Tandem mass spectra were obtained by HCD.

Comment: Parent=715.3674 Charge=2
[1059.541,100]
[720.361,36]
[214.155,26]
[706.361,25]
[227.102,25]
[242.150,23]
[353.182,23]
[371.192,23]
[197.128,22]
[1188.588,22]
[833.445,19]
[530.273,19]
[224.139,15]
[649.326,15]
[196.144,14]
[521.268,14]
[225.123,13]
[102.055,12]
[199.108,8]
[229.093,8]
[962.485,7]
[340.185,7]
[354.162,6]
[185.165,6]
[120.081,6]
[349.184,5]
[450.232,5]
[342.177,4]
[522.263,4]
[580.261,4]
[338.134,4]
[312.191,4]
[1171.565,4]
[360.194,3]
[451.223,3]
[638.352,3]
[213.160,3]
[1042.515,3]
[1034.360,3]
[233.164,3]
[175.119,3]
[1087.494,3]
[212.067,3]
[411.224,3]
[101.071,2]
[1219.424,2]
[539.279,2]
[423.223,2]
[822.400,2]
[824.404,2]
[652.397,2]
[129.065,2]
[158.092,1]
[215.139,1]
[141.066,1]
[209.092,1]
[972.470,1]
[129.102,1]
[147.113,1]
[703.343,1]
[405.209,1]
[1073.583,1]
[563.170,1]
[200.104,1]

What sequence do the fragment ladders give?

The precursor ion at m/z 715.3674 carries charge 2+, so its neutral mass is 1428.720 Da.

From the C-terminus, the y series, with water plus one proton (19.018) as its origin:
y1 175.119: +156.101 = R
y3 349.184: +174.065 = perhaps S + S
y4 450.232: +101.048 = T
y5 521.268: +71.036 = A
y6 649.326: +128.058 = Q
y7 720.361: +71.035 = A
y8 833.445: +113.084 = L/I
y9 962.485: +129.040 = E
y10 1059.541: +97.056 = P
y11 1188.588: +129.047 = E
Step from the last y ion to MH+: 241.14 = a gap (could be L/I + Q, in either order)

Start at 1.007 (a proton) and follow the b series from the N-terminus:
b2 242.150: +241.143 = a gap (could be L/I + Q, in either order)
b3 371.192: +129.042 = E

Together the steps give <241.143>EPELAQAT<174.065>R, with each open stretch written as its mass. I and L are not distinguished.

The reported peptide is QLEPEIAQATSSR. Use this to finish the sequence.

241.143: QL, 241.143 by calculation
174.065: SS, 174.064 by calculation
Whole peptide: calculated 1428.721 Da, measured 1428.720.

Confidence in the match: high, 99%
Ion assignments: 1059.541 = y10, 720.361 = y7, 214.155 = a2, 706.361 = precursor-18^2+, 227.102 = int(EP), 242.150 = b2, 353.182 = b3-18, 371.192 = b3, 1188.588 = y11, 833.445 = y8, 530.273 = y10^2+, 224.139 = b2-18, 649.326 = y6, 521.268 = y5, 225.123 = b2-17, 102.055 = immonium E, 199.108 = int(EP-28), 962.485 = y9, 340.185 = int(LEP), 354.162 = b3-17, 349.184 = y3, 450.232 = y4, 580.261 = b5-17, 1171.565 = y11-17, 451.223 = b4-17, 1042.515 = y10-17, 175.119 = y1, 411.224 = int(PEIA), 101.071 = a1, 539.279 = int(PEIAQ), 158.092 = y1-17, 209.092 = int(EP-18), 703.343 = y7-17, 200.104 = int(AQ)